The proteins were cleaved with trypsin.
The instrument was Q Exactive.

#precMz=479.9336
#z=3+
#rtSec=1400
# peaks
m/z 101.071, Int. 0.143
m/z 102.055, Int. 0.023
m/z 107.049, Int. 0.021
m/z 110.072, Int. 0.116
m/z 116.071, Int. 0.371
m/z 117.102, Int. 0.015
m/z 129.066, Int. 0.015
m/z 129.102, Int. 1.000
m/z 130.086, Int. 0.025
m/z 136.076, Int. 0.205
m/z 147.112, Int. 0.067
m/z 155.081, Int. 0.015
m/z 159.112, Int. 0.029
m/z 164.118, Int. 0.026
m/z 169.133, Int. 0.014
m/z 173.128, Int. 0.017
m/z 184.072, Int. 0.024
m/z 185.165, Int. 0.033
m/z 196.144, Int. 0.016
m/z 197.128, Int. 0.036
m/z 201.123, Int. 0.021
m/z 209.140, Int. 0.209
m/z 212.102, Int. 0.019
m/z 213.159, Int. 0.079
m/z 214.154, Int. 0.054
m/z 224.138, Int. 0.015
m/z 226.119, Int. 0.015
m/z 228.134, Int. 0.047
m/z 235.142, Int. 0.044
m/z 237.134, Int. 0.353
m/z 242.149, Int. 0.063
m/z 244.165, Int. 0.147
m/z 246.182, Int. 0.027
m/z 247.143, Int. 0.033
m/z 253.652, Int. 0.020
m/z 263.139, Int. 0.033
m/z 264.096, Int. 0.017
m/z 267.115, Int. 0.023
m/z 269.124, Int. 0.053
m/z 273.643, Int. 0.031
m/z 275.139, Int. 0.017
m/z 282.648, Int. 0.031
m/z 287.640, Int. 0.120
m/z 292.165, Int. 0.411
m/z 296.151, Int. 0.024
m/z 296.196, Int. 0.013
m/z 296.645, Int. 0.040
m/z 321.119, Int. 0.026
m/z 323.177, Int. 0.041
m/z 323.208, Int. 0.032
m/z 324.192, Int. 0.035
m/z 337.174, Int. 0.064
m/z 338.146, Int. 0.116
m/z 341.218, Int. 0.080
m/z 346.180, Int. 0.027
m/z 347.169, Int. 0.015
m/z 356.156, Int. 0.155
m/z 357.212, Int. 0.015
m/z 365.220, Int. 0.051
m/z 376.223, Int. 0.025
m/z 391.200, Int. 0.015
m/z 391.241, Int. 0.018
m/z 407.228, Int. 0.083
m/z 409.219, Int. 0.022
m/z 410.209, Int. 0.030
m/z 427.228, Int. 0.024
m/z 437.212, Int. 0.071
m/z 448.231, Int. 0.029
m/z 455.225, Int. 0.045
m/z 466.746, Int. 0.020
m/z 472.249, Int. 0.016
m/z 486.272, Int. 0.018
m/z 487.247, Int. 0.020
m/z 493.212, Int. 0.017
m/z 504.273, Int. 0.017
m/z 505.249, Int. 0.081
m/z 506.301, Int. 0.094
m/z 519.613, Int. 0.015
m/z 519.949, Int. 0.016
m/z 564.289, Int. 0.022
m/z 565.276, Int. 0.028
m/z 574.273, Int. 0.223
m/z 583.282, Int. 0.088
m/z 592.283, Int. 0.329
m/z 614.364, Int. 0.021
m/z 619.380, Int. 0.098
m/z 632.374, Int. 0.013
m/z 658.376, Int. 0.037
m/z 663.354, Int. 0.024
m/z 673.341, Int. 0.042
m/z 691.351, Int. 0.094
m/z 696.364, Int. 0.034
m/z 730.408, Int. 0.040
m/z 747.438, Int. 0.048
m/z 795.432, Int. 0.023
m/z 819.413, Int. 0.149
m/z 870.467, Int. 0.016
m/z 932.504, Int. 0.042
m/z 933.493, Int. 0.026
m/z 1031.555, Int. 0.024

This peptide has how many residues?
14 residues long.

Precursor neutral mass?
1436.779 Da, found by subtracting 1.00728 from the m/z and multiplying the difference by 3.

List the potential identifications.
- HVPGGGSVQIVYKP	high

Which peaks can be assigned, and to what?
int(YK) at 292.17, y(1) at 116.07, b(2) at 237.13, b(7) at 592.28, b(7)-H2O at 574.27, a(2) at 209.14, immonium Y at 136.08, int(PGGGS) at 356.16, b(9) at 819.41, y(2) at 244.17, immonium Q at 101.07, b(7)-H2O²⁺ at 287.64, immonium H at 110.07, y(5) at 619.38, y(4) at 506.30, b(8) at 691.35, y(3) at 407.23, b(6) at 505.25, int(VQI) at 341.22, int(IV) at 213.16, b(8)-H2O²⁺ at 337.17, int(QI) at 242.15, int(QI-CO) at 214.15, int(PGGG) at 269.12, y(6) at 747.44, int(VQ) at 228.13, int(PGGGSV) at 455.23, int(VY-CO) at 235.14, b(8)-H2O at 673.34, b(7)²⁺ at 296.65, y(6)-NH3 at 730.41, int(VP) at 197.13, int(VY) at 263.14, int(IV-CO) at 185.17, b(9)²⁺ at 410.21, b(5) at 448.23, b(8)²⁺ at 346.18, int(IVY) at 376.22, a(8) at 663.35, b(11) at 1031.56, a(7) at 564.29, b(10)²⁺ at 466.75, y(4)²⁺ at 253.65, int(PGG) at 212.10, int(PG) at 155.08, int(VP-CO) at 169.13